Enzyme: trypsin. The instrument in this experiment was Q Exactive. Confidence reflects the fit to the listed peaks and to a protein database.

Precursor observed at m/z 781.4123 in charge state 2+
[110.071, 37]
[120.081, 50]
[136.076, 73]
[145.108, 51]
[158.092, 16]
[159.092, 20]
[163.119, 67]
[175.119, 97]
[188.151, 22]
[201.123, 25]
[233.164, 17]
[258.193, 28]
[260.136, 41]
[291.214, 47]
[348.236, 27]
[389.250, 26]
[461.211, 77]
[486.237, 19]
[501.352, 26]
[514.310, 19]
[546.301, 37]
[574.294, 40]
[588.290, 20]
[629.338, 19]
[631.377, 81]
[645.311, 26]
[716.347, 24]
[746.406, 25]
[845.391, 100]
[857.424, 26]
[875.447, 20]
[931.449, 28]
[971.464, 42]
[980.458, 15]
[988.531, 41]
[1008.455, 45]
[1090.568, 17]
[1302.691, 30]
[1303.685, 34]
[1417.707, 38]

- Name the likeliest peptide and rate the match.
  [+144.1021]-N[+0.9840]SNILEDLETLR
Certainty: near certain

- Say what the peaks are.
  y(1)+ 175.119
y(5)+ 631.377
b(3)+ 461.211
tag ion 145.108
b(1)+ 260.136
y(8)+ 988.531
b(4)+ 574.294
a(4)+ 546.301
y(11)+ M+1 1303.685
y(11)+ 1302.691
b(7)+ 931.449
y(3)+ 389.250
y(6)+ 746.406
y(7)+ 875.447
y(1)-NH3+ 158.092